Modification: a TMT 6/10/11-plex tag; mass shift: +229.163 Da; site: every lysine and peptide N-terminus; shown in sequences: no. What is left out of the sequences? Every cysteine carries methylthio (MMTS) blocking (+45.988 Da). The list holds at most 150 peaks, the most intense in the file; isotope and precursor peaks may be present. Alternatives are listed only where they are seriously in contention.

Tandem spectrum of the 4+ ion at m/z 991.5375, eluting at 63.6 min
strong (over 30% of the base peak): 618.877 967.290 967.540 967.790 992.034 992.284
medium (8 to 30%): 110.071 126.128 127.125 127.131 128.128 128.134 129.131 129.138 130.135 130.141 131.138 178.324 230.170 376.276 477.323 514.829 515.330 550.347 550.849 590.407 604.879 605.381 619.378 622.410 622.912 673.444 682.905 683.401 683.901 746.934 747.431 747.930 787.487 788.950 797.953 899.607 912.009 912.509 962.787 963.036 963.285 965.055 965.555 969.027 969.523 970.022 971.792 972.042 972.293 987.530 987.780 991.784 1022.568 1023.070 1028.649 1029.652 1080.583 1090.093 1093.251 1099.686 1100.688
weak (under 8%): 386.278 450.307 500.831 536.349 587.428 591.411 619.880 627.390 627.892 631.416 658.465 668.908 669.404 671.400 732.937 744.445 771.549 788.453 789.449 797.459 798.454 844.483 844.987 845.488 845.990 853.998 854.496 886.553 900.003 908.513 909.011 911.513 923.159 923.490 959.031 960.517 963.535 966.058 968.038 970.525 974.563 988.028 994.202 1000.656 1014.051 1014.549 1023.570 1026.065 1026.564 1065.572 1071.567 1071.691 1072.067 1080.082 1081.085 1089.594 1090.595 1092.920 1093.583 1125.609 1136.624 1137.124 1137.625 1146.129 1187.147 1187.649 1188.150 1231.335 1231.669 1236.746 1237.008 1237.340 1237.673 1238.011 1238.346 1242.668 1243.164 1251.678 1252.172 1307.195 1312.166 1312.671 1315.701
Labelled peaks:
y1: 376.276
y2: 477.323
y3: 590.407
y7^2: 671.400
y13^2: 1014.051
y14^2: 1071.567
b1: 587.428
b2: 658.465
b3: 771.549
b3^2: 386.278
b4: 899.607
b4^2: 450.307
b5: 1028.649
b5^2: 514.829
b6: 1099.686
b6^2: 550.347
b7: 1236.746
b7^2: 618.877
b8^2: 682.905
b9^2: 746.934
b10^2: 797.459
b11^2: 853.998
b12^2: 911.513
b13^2: 969.027
b15^2: 1089.594
y4-98: 673.444
y5-98: 787.487
y6-98: 886.553
y7-98^2: 622.410
y9-98^2: 744.445
y11-98^2: 844.483
y12-98^2: 908.513
y13-98^2: 965.055
y14-98^2: 1022.568
y15-98^2: 1080.082
y16-98^2: 1136.624
y17-98^2: 1187.147
b10-18^2: 788.453
b10-17^2: 788.950
b13-17^2: 960.517
a5: 1000.656
a6: 1071.691
imm H: 110.071
intact tag: 230.170
reporter: 126.128
reporter: 127.125
reporter: 127.131
reporter: 128.128
reporter: 128.134
reporter: 129.131
reporter: 129.138
reporter: 130.135
reporter: 130.141
reporter: 131.138
b5^2 13C: 515.330
b6^2 13C: 550.849
y3 13C: 591.411
b7^2 13C: 619.378
b7^2 13C2: 619.880
y7-98^2 13C: 622.912
b8^2 13C: 683.401
b8^2 13C2: 683.901
b10-17^2 13C: 789.449
y11-98^2 13C: 844.987
y11-98^2 13C2: 845.488
y11-98^2 13C3: 845.990
b11^2 13C: 854.496
y12-98^2 13C: 909.011
y13-98^2 13C: 965.555
y13-98^2 13C2: 966.058
y13^2 13C: 1014.549
y14-98^2 13C: 1023.070
y14-98^2 13C2: 1023.570
b5 13C: 1029.652
y14^2 13C: 1072.067
y15-98^2 13C: 1080.583
y15-98^2 13C2: 1081.085
b15^2 13C: 1090.093
b15^2 13C2: 1090.595
b6 13C: 1100.688
y16-98^2 13C: 1137.124
y16-98^2 13C2: 1137.625
y17-98^2 13C: 1187.649
y17-98^2 13C2: 1188.150
Proposed sequence: KALQEAHQQTLDDLQAEEDKVNT(ph)LTK
Probability: 99%
Modifications: phosphorylation on T23
Mass error: +0.9 ppm
Share of listed intensity explained: 50%
Measured neutral mass: 3962.121 Da

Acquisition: Organism: Mus musculus. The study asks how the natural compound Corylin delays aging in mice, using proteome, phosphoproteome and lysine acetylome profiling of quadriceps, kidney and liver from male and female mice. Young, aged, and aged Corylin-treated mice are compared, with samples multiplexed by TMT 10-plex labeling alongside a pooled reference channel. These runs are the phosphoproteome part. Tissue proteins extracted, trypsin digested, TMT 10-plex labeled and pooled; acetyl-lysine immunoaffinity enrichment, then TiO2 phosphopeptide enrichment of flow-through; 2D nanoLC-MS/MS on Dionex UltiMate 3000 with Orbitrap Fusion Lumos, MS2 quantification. The sample: strain: C57BL/6J; material: quadriceps muscle; extract: TiO2 phosphopeptide enrichment (acetyl-lysine flow-through); sex: male; mixed groups: young, aged, aged + Corylin, pooled reference. The proteins were cleaved with trypsin. Mass spectrometer: Orbitrap Fusion Lumos.